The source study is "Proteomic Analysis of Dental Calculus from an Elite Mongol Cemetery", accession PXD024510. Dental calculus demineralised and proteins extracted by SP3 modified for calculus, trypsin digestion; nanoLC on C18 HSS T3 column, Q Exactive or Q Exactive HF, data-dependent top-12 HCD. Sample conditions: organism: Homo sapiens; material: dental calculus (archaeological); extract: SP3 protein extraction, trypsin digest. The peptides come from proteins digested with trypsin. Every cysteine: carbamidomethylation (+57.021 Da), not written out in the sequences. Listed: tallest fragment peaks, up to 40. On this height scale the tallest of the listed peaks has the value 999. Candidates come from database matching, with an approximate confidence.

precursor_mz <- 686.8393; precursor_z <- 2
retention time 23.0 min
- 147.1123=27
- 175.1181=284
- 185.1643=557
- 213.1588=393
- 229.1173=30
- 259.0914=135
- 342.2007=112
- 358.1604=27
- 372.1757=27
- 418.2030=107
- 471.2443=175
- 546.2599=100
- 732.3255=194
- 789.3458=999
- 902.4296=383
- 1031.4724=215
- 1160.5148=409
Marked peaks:
- 175.12: y1 +R
- 418.20: y4 +GAD
- 546.26: y5 +Q
- 732.33: y7 +GE
- 789.35: y8 +G
- 902.43: y9 +L
- 1031.47: y10 +E
- 1160.51: y11 +E
- 213.16: b2 +IV
- 342.20: b3 +E
- 471.24: b4 +E
- 185.16: a2
- 229.12: int VE
- 259.09: int EE
- 358.16: int VEE
- 372.18: int EEL
Likeliest peptide: IVEELGGEQGADR
Confidence in the match: 0.99
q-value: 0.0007
Stretches of unproven order: I1-V2, G7-E8, G10-D12